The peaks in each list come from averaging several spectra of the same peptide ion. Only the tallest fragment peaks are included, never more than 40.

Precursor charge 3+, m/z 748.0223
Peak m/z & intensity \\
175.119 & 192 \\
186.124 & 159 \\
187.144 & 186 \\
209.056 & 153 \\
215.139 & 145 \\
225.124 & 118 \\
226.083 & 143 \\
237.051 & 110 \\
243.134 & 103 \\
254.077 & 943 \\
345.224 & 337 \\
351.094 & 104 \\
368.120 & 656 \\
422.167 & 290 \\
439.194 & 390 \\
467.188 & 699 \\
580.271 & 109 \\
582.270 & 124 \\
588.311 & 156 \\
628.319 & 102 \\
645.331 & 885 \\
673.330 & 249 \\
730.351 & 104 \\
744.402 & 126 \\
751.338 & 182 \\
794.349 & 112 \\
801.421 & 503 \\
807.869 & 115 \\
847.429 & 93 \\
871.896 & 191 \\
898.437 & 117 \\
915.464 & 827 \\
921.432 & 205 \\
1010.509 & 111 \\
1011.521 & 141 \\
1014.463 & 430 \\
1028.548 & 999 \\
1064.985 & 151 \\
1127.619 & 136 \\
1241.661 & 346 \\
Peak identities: y1 = 175.119; a2 = 187.144; b2 = 215.139; y12²⁺ = 807.869; y13²⁺ = 871.896; y14²⁺ = 921.432; y16²⁺ = 1014.463; y17²⁺ = 1064.985
Best hit: LTGEVQDEDYWRNFGKER (0.90)
PTMs: none | Bonds covered: 6 of 17 | Stretches of unproven order: G3-E4, D7-E17

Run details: Organism: Escherichia coli. Fragmentation was carried out by HCD.